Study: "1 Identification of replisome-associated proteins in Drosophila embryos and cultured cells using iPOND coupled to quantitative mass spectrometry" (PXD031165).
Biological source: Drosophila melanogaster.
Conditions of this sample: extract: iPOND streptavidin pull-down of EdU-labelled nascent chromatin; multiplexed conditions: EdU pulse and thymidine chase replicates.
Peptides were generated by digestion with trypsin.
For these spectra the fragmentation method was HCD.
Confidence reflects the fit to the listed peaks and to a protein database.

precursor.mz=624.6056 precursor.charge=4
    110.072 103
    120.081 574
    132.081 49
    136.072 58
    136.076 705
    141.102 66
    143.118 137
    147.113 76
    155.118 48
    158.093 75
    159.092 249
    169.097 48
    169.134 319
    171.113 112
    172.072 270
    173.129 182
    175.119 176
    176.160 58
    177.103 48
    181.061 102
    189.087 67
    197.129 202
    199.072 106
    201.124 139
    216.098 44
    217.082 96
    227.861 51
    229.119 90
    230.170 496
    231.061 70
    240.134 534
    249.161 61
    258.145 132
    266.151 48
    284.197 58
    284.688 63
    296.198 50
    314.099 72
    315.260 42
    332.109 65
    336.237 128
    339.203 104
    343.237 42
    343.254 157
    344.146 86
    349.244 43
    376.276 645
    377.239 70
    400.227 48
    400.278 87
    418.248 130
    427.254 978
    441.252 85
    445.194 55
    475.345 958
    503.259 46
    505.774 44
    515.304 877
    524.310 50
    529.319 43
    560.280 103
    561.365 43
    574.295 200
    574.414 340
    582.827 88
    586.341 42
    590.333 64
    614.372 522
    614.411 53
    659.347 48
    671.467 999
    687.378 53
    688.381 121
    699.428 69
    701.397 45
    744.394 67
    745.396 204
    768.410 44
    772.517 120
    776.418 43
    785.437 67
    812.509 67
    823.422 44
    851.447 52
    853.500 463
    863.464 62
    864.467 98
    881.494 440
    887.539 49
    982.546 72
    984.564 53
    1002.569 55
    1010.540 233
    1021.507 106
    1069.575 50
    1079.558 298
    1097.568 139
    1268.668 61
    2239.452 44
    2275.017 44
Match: (tmt)-IGDVD(-h2o)GIESLGLLDDTPVVK(tmt)
Est. probability: 0.85
Lower-ranked matches: something unlisted (prob. 0.15)
Mods: a TMT 6/10/11-plex tag on the N-terminus, dehydration on D5 and a TMT 6/10/11-plex tag on K20
Elemental formula: C106[13C]8H189N23[15N]2O36
Calculated mass: 2494.3936 Da
Error: -0.1 ppm
Bonds covered: 15 of 19
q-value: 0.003
Residues the ladder does not order: D5-G6, L10-L13
Fragment annotation:
whole tag: 230.170
SLG-H2O internal: 240.134
SLG internal: 258.145
LGL internal: 284.197
PVV internal: 296.198
DDT-H2O internal: 314.099
a1: 315.260
DDT internal: 332.109
y4 2+: 336.237
b1: 343.254
LDD internal: 344.146
y1: 376.276
b2: 400.278
LDDT internal: 445.194
y2: 475.345
b3: 515.304
y3: 574.414
b4: 614.372
y4: 671.467
b6: 768.410
y5: 772.517
a7: 853.500
b7: 881.494
y6: 887.539
y17-NH3 2+: 982.546
y7-H2O: 984.564
y7: 1002.569
b8: 1010.540
a9: 1069.575
b9-H2O: 1079.558
b9: 1097.568